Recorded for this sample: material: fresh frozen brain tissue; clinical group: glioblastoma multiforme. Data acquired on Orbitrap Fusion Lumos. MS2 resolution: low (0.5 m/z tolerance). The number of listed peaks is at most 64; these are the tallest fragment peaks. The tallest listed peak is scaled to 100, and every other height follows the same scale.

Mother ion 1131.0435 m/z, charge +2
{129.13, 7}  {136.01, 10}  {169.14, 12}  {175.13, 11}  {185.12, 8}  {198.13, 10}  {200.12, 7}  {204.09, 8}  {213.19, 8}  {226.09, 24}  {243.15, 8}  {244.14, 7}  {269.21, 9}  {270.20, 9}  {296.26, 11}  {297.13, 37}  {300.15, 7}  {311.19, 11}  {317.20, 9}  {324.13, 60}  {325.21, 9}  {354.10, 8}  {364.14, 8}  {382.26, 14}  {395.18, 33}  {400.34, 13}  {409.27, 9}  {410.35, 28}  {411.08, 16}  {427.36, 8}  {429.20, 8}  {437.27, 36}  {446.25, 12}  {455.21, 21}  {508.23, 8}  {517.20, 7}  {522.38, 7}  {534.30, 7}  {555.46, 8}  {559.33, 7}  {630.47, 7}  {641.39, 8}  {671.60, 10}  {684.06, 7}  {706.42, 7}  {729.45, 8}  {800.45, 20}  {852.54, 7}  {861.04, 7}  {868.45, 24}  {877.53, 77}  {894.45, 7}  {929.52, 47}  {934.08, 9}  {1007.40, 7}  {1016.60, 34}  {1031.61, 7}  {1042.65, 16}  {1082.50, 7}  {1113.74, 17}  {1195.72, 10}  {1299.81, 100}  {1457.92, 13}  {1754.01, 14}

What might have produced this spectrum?
S(+79.97)GVALPGAAGTPADSEAGLLEAAR
Probability: 99%
Not ruled out: none

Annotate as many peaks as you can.
- y1, 175.13
- b3-H3PO4, 226.09
- a3, 296.26
- b4-H3PO4, 297.13
- y3-NH3, 300.15
- y3, 317.20
- b3, 324.13
- b4, 395.18
- b5-H3PO4, 410.35
- y4-NH3, 429.20
- y4, 446.25
- b5, 508.23
- y5, 559.33
- y13-H2O++, 641.39
- b9-H3PO4, 706.42
- y7, 729.45
- y8, 800.45
- y19-H2O++, 868.45
- y19++, 877.53
- y9, 929.52
- y20++, 934.08
- y10, 1016.60
- a12, 1031.61
- y13, 1299.81
- y15, 1457.92
- y19, 1754.01

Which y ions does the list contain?
y1, y3, y4, y5, y7, y8, y9, y10, y13, y15, y19 and y20.

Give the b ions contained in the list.
b3, b4 and b5.

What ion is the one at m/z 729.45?
m/z 729.45 is labelled y7, which refers to the last 7 residues (GLLEAAR), charge 1+.